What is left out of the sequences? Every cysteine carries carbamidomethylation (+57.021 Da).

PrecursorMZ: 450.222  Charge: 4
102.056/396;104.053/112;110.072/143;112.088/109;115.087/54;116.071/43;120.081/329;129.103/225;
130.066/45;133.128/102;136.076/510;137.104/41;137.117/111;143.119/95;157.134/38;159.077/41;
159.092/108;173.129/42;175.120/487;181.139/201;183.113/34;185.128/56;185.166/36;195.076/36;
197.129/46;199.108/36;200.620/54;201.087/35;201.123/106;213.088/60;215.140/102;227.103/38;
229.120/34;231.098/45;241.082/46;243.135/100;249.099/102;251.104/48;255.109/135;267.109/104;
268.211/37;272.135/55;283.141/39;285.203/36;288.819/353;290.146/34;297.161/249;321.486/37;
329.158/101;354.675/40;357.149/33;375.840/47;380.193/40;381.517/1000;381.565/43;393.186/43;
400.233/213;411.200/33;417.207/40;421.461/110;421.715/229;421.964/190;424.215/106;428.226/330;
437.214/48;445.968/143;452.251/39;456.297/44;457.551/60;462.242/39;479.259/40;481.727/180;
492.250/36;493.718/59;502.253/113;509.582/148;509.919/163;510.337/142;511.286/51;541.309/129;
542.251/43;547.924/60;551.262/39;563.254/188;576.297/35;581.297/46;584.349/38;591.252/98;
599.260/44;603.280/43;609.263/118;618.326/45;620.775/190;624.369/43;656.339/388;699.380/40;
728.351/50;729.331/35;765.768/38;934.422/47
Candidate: DRGVIDYDRDRFDR (prob. 0.99)
Modified residues: none; Molecular formula: C75H116N26O26; Monoisotopic mass: 1796.8554 Da; Cleavages seen: 11 of 13; Source protein: YLP motif-containing protein 1 (YLPM1, P49750); Location: 1722-1735
Labelled peaks: y(1) +R 175.12, y(2) +D 290.15, y(3) +F 437.21, y(4)²⁺ +R 297.16, y(5)²⁺ +D 354.68, y(6)³⁺ +R 288.82, y(8)³⁺ +YD 381.52, y(10)³⁺ +ID 457.55, y(12)³⁺ +GV 509.58, b(2) +DR 272.14, b(3) +G 329.16, b(4) +V 428.23, b(5) +I 541.31, b(6) +D 656.34, b(8) +YD 934.42, b(10)²⁺ +RD 603.28, y(6)-NH3²⁺ 424.22, y(7)-NH3²⁺ 481.73, y(8)-NH3²⁺ 563.25, y(9)-NH3²⁺ 620.78, b(2)-NH3 255.11, b(4)-NH3 411.20, a(4) 400.23, prec-NH3⁴⁺ 445.97, ID-CO internal 201.12, ID internal 229.12, R-NH3 immonium 112.09, F immonium 120.08, Y immonium 136.08, y(12)³⁺ 13C 509.92

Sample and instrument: The analysed material came from Homo sapiens. Digestion: trypsin. Fragmentation was carried out by HCD.